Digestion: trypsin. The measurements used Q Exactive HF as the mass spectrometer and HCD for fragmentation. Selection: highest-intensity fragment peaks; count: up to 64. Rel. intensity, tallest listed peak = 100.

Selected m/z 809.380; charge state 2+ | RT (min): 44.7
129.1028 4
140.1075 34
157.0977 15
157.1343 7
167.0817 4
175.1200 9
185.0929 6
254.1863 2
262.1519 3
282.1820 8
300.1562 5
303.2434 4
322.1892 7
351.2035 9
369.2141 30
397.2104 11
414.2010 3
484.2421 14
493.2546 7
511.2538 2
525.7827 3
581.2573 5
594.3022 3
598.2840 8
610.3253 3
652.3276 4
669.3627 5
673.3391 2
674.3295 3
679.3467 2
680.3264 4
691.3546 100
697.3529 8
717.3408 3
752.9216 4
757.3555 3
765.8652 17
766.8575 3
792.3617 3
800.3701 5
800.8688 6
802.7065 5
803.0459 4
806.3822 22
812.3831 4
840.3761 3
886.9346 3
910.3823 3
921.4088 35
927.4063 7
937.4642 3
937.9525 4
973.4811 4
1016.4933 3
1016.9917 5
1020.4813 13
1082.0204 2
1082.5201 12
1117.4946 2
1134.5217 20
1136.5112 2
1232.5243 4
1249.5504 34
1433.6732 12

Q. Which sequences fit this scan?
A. SPK[Propionyl]DNVDDPTGNFR
Match confidence: fairly confident, 90%

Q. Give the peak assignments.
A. 157.0977 -> a2, 167.0817 -> b2-H2O, 175.1200 -> y1, 185.0929 -> b2, 254.1863 -> internal PK[Propionyl]-CO, 282.1820 -> internal PK[Propionyl], 300.1562 -> internal K[Propionyl]D, 322.1892 -> y2, 351.2035 -> b3-H2O, 369.2141 -> b3, 397.2104 -> internal PK[Propionyl]D, 414.2010 -> internal K[Propionyl]DN, 484.2421 -> b4, 493.2546 -> y4, 511.2538 -> internal PK[Propionyl]DN, 581.2573 -> b5-NH3, 594.3022 -> y5, 598.2840 -> b5, 610.3253 -> internal PK[Propionyl]DNV, 669.3627 -> a6, 673.3391 -> y6-H2O, 674.3295 -> y6-NH3, 679.3467 -> b6-H2O, 680.3264 -> b6-NH3, 691.3546 -> y6, 697.3529 -> b6, 717.3408 -> y12²⁺, 757.3555 -> y13-NH3²⁺, 765.8652 -> y13²⁺, 800.3701 -> prec-H2O²⁺, 800.8688 -> prec-NH3²⁺, 806.3822 -> y7, 812.3831 -> b7, 910.3823 -> b8-NH3, 921.4088 -> y8, 927.4063 -> b8, 1020.4813 -> y9, 1117.4946 -> y10-NH3, 1134.5217 -> y10, 1232.5243 -> y11-NH3, 1249.5504 -> y11, 1433.6732 -> y12

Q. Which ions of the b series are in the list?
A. b2, b3, b4, b5, b6, b7 and b8.